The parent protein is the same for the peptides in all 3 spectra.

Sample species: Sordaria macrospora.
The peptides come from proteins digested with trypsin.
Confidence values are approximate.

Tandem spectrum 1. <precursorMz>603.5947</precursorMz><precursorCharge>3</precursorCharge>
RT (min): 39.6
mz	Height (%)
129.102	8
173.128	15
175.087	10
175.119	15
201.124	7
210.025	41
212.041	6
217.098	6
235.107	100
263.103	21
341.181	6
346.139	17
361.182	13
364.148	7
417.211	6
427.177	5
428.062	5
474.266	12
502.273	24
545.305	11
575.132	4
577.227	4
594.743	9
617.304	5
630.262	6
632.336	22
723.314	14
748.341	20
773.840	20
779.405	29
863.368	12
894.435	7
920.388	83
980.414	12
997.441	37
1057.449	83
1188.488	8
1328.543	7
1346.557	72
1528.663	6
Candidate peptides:
1. DFTVSAMHGDMDQAQR [0.99]
Labelled peaks:
  175.119 y1
  502.273 y4
  617.304 y5
  748.341 y6
  863.368 y7
  920.388 y8
  1057.449 y9
  1188.488 y10
  594.743 y10^2
  630.262 y11^2
  1346.557 y12
  723.314 y13^2
  773.840 y14^2
  263.103 b2
  364.148 b3
  1328.543 y12-18
  1528.663 y14-18
  346.139 b3-18
  235.107 a2
  173.128 int TV-28
  201.124 int TV
  427.177 int SAMH

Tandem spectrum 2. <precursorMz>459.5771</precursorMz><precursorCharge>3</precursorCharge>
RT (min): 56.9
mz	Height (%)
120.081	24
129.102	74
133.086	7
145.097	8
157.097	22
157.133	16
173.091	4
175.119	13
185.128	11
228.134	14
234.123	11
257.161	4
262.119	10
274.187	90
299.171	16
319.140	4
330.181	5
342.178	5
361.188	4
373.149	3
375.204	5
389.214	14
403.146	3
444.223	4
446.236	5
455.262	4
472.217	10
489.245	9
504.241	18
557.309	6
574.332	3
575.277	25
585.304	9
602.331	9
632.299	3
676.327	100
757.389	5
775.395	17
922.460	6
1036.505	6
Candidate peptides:
1. GVAINFVTADDVR [0.99]
Labelled peaks:
  175.119 y1
  274.187 y2
  389.214 y3
  504.241 y4
  575.277 y5
  676.327 y6
  775.395 y7
  922.460 y8
  1036.505 y9
  157.097 b2
  228.134 b3
  455.262 b5
  602.331 b6
  257.161 y2-17
  757.389 y7-18
  585.304 b6-17
  129.102 a2
  574.332 a6
  145.097 int TA-28
  157.133 int AI-28
  173.091 int TA
  185.128 int AI
  234.123 int NF-28
  262.119 int NF
  299.171 int AIN
  361.188 int NFV
  375.204 int INF
  403.146 int TADD
  446.236 int AINF
  120.081 immonium F

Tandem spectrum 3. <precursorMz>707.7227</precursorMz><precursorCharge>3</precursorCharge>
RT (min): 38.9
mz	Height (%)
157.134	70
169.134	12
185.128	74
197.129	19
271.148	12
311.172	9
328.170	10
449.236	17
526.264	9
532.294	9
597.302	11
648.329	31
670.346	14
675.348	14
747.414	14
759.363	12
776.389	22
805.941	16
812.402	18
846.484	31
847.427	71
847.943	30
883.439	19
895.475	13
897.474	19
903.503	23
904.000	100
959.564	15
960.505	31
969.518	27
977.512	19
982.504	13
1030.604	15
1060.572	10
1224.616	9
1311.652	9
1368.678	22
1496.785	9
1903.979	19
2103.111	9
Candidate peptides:
1. AIMPVIKGHDVIAQAQSGTGK [0.99]
Labelled peaks:
  449.236 y5
  648.329 y7
  776.389 y8
  847.427 y9
  960.505 y10
  1311.652 y13
  1368.678 y14
  1496.785 y15
  903.503 y18^2
  185.128 b2
  759.363 y8-17
  157.134 a2
  169.134 int PV-28
  197.129 int PV
  328.170 int MPV

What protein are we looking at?
ATP-dependent RNA helicase eIF4A (SMACR_00367, A0A8S8ZRD4).

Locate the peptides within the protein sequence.
AIMPVIKGHDVIAQAQSGTGK (54-74), DFTVSAMHGDMDQAQR (287-302), GVAINFVTADDVR (361-373).

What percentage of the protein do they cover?
They cover 13% of the protein, 50 of its 397 residues.